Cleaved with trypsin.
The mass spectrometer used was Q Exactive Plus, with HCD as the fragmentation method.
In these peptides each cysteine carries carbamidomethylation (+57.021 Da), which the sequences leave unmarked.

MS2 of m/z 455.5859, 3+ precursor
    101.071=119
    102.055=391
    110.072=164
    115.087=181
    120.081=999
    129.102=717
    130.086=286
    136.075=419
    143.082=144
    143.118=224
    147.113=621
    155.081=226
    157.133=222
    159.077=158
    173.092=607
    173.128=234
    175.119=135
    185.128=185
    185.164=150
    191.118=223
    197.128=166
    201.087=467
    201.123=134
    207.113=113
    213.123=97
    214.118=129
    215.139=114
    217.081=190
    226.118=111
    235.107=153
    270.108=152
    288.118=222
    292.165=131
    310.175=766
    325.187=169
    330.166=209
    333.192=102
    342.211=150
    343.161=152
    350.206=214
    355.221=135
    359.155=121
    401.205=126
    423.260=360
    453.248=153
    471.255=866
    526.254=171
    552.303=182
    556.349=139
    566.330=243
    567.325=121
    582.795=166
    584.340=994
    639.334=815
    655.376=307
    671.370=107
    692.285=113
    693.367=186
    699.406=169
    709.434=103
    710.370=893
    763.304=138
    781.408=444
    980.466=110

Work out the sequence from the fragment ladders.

With m/z 455.5859 and charge 3+, the precursor has a neutral mass of 1363.736 Da.

y ladder (C-terminus first), start = water + proton (19.018):
y1 147.113: +128.095 = K
y2 310.175: +163.062 = Y
y3 423.260: +113.085 = L/I
y4 552.303: +129.043 = E
y5 639.334: +87.031 = S
y6 710.370: +71.036 = A
y7 781.408: +71.038 = A
Whole peptide (MH+) minus the last y ion: 583.34 = an open gap

b ladder, read from the N-terminal end, beginning with a proton (1.007):
b? 342.211: +341.204 = an open gap
b? 471.255: +129.044 = E
b? 584.340: +113.085 = L/I
b? 655.376: +71.036 = A

Putting the steps together: <341.204>ELAASELYK. This is not a full sequence. Each L may be isoleucine.

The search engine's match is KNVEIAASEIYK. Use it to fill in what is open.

- KNV: calculated 341.206, observed 341.204
Whole peptide: calculated 1363.735 Da, measured 1363.736.

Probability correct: 0.99
Labelled peaks:
ion	m/z
immonium E	102.055
internal-AA-CO	115.087
y1-H2O	129.102
y1-NH3	130.086
immonium Y	136.075
internal-AA	143.082
y1	147.113
internal-IA-CO	157.133
internal-AS	159.077
internal-IA	185.128
internal-NV	214.118
internal-SE	217.081
b2-NH3	226.118
internal-ASE-H2O	270.108
internal-ASE	288.118
y2-H2O	292.165
y2	310.175
b3-NH3	325.187
internal-SEI	330.166
b3	342.211
internal-NVE	343.161
internal-AASE	359.155
internal-ASEI	401.205
y3	423.260
b4-H2O	453.248
b4	471.255
y4	552.303
a5	556.349
b5-H2O	566.330
b5	584.340
y5	639.334
b6	655.376
y6	710.370
y7	781.408